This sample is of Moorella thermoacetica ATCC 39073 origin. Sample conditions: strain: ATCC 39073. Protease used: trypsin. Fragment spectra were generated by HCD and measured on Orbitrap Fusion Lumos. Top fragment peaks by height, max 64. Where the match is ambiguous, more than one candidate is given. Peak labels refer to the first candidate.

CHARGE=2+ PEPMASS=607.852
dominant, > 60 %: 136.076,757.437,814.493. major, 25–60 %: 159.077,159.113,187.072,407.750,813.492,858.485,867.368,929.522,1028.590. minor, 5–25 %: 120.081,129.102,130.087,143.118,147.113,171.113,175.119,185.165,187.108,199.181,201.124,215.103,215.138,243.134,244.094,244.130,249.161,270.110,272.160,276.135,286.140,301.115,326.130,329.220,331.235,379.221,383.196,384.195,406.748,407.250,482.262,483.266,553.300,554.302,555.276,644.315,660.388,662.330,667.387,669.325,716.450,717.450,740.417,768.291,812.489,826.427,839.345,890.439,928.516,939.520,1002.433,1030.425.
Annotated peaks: y1 +R (175.119); y5 (660.388); y6 +P (757.437); y6^2+ (379.221); y7 +T (858.485); y9 +GL (1028.590); b2 +SV (187.108); b3 +G (244.130); y6-17 (740.417); a2 (159.113); int GLT (272.160); immonium F (120.081)
Top hit: SVGLTPPFIQR, near certain, 99%
PTMs: none; Explained intensity: 28%; Bond coverage: 6 of 10; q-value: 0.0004; Stretches of unproven order: S1-V2, P7-Q10